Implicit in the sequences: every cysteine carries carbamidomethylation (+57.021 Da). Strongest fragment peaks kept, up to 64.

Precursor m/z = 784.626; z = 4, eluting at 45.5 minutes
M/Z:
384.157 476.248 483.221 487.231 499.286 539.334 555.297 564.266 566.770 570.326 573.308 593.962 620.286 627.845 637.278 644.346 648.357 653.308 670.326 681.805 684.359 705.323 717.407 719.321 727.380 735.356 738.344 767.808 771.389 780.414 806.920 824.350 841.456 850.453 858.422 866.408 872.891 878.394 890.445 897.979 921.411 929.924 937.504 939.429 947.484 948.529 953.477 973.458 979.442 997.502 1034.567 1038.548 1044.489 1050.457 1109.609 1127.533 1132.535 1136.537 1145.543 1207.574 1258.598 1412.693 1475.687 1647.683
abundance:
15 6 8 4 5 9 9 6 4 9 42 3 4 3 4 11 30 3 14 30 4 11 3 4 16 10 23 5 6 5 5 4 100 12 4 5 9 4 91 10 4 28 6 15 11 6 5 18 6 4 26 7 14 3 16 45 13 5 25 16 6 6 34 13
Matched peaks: 476.248 = y4, 573.308 = y5, 644.346 = y6, 1132.535 = y10, 566.770 = y10^2, 939.429 = y16^2, 499.286 = b4, 570.326 = b5, 684.359 = b6, 771.389 = b7, 858.422 = b8, 973.458 = b9, 487.231 = b9^2, 1044.489 = b10, 1145.543 = b11, 1258.598 = b12, 555.297 = y5-18, 727.380 = y7-98, 921.411 = y8-17, 937.504 = y9-98, 1034.567 = y10-98, 890.445 = y16-98^2, 997.502 = y18-98^2, 1127.533 = b11-18, 564.266 = b11-18^2, 953.477 = b18-98^2
Proposed peptides:
1) KQELANSSDATLPDRPLS(ph)PPLT(ph)APPTMK, probability 99%
Modifications: phosphorylation on S18 and phosphorylation on T22 | Elemental formula: C129H217N35O49P2S | Calculated mass: 3134.4760 Da | Cleavages seen: 13 of 27 | Organism: Homo sapiens | Precursor neutral mass: 3134.475 Da | Order taken from the database: K1-L4, P13-S18, P19-T22, P25-K28

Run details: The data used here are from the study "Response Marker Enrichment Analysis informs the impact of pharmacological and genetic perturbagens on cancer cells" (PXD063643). Sampled organism(s): Homo sapiens. This study builds and validates an enrichment method, Response Marker Enrichment Analysis, for inferring the effects of drugs on cancer cells from proteomics data. In this phosphoproteomics set, three acute myeloid leukaemia cell lines (P31/FUJ, MV4-11, HL-60) were treated with cytarabine for 2, 6 or 24 hours or left as controls, in triplicate, to build compound activity marker signatures. The protease used was trypsin. The instrument was Q Exactive.